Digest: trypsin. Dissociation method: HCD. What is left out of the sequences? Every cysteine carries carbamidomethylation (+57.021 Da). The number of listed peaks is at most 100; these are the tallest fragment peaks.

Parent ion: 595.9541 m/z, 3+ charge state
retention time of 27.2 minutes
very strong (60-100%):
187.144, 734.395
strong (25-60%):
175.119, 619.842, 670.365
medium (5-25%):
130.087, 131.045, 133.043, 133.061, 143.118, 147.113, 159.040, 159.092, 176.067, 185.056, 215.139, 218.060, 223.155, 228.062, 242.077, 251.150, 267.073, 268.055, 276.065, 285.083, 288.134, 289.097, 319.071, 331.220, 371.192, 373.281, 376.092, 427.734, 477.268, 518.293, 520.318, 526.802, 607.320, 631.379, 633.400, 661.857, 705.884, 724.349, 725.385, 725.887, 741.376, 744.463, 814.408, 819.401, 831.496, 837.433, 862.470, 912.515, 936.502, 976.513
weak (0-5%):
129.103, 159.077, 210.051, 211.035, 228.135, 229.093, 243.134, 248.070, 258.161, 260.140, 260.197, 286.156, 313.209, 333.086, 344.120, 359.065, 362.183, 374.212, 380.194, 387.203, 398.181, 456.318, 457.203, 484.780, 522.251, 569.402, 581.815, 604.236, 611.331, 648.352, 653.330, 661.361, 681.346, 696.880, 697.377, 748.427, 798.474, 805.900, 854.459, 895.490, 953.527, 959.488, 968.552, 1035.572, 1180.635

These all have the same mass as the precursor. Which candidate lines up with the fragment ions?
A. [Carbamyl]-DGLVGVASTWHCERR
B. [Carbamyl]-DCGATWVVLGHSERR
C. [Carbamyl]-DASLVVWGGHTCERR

Answer: B
Match counts for b and y ions: 4 for A, 17 for B and 4 for C.

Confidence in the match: 0.99
Peak annotations: 131.045 a1 | 133.043 imm. C(cam) | 159.040 b1 | 159.092 imm. W | 175.119 y1 | 218.060 int. CG | 258.161 int. WV-CO | 260.140 int. TW-CO | 286.156 int. WV | 288.134 int. TW | 289.097 int. CGA | 313.209 y2-H2O | 319.071 b2 | 331.220 y2 | 362.183 y6-H2O++ | 371.192 y6++ | 376.092 b3 | 387.203 int. TWV | 427.734 y7++ | 477.268 y8++ | 518.293 y9-NH3++ | 526.802 y9++ | 611.331 y10-NH3++ | 619.842 y10++ | 661.361 y11-H2O++ | 661.857 y11-NH3++ | 670.365 y11++ | 696.880 y12-H2O++ | 697.377 y12-NH3++ | 705.884 y12++ | 724.349 y6-NH3 | 725.385 y13-H2O++ | 725.887 y13-NH3++ | 734.395 y13++ | 741.376 y6 | 805.900 y14-NH3++ | 814.408 y14++ | 837.433 y7-NH3 | 854.459 y7 | 936.502 y8-NH3 | 953.527 y8 | 1035.572 y9-NH3